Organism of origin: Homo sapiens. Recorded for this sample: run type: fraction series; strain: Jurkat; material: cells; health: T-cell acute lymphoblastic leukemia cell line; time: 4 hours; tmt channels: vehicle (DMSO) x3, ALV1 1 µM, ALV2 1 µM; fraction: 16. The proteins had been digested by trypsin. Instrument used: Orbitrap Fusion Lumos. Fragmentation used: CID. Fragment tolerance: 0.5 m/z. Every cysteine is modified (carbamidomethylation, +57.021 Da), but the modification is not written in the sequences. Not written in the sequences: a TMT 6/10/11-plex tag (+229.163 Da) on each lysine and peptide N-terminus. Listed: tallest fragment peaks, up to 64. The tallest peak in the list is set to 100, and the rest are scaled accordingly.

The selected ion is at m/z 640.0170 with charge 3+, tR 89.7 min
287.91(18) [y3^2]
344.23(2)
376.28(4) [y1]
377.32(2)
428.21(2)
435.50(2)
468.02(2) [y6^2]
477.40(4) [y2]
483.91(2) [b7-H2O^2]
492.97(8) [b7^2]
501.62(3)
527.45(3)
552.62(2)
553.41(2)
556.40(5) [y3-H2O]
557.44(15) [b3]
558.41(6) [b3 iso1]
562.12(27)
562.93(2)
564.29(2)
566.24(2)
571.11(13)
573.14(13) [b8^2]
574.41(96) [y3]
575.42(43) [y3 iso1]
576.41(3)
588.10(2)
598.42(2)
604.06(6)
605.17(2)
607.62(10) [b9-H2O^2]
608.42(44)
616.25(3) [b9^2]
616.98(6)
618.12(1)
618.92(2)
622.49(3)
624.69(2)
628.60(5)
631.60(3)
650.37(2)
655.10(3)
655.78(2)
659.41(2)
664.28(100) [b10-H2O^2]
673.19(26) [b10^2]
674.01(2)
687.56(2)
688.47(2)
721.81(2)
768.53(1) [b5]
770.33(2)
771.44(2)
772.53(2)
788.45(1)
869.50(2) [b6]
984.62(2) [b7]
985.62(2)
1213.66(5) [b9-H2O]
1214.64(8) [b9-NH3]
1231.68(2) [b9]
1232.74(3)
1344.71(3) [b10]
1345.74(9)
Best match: VEVPNTDCSLPTK (0.99)
PTMs: only the fixed ones
Calculated mass: 1917.0283 Da
Backbone bonds with an ion: 9 of 12
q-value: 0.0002
Source protein: MBT domain-containing protein 1 (MBTD1, Q05BQ5)
Species: Homo sapiens
Precursor neutral mass: 1917.029 Da